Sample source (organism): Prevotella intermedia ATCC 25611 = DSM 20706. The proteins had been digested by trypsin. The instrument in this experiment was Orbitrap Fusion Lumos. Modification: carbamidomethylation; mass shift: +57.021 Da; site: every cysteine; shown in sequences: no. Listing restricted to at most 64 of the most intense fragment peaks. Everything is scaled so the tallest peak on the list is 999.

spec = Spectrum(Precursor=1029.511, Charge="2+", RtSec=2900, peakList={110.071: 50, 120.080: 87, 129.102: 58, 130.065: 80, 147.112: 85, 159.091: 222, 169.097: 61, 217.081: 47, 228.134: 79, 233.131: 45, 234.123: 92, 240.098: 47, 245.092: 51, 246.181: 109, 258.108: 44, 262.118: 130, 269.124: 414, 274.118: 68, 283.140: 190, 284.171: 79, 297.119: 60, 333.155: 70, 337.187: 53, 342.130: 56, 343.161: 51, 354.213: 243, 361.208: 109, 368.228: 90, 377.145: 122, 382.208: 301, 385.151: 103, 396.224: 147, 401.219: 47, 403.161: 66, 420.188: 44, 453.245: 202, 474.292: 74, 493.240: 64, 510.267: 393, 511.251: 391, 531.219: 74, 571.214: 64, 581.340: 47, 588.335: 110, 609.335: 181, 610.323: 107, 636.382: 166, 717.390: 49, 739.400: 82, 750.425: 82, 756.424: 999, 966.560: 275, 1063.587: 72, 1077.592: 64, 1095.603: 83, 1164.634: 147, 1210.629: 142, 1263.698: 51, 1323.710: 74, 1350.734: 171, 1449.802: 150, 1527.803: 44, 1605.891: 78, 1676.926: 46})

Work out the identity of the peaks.
756.424 -> y7+, 511.251 -> int(PANID), 966.560 -> y9+, 159.091 -> immonium W, 283.140 -> int(PAN), 396.224 -> int(IPAN), 1210.629 -> y11+, 588.335 -> y5+, 246.181 -> y2+, 361.208 -> y3+, 610.323 -> int(PANIDV), 385.151 -> b3-H2O+, 120.080 -> immonium F, 147.112 -> y1+, 1095.603 -> y10+, 739.400 -> y7-NH3+, 531.219 -> b4+, 474.292 -> y4+, 1323.710 -> y12+, 333.155 -> int(QGF), 274.118 -> b2+, 403.161 -> b3+, 571.214 -> b5-NH3+, 1077.592 -> y10-H2O+, 129.102 -> y1-H2O+, 342.130 -> int(DEP), 343.161 -> int(NID), 1527.803 -> y14+

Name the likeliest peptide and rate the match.
  WSEQGFIDEPIPANIDVK, probability 0.99

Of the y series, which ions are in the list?
y1, y2, y3, y4, y5, y7, y9, y10, y11, y12 and y14.

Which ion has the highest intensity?
Ion: y7+. m/z: 756.424. Corresponds to the last 7 residues (PANIDVK), charge 1+.

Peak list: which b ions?
b2, b3 and b4.